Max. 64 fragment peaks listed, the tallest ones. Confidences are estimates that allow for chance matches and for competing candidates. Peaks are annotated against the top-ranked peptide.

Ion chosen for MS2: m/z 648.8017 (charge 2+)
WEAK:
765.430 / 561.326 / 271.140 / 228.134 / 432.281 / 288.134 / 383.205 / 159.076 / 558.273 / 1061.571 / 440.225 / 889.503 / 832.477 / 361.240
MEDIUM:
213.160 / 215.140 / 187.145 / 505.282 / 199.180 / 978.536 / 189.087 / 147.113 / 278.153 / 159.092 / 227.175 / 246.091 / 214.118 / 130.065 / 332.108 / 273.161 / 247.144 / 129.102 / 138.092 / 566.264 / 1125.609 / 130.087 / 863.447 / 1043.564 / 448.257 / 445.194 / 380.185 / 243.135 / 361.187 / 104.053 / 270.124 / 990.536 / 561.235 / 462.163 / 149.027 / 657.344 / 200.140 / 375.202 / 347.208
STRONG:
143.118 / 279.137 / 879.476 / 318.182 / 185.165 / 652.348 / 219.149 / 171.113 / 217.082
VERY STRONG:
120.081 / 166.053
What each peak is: 166.05 [y1], 279.14 [y2], 380.19 [y3], 566.26 [y4], 217.08 [b2], 462.16 [b4], 561.24 [b5], 215.14 [y2-64], 189.09 [a2], 271.14 [int. NVG], 104.05 [imm M], 159.09 [imm W]
What it could be:
  SEMNVGIWTLM[Oxidation], secure, 99%
PTMs: oxidation on M11 | Chemical formula: C56H89N13O18S2 | Calculated mass: 1295.5890 Da | Error: -0.1 ppm | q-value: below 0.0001 | Organism: Bacillus subtilis | Observed mass: 1295.589 Da

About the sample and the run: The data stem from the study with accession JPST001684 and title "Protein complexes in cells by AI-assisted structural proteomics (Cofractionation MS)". Origin (species): Bacillus subtilis subsp. subtilis str. 168. Sample conditions: strain: 168. Protease: trypsin. The mass spectrometer used for acquisition was Q Exactive.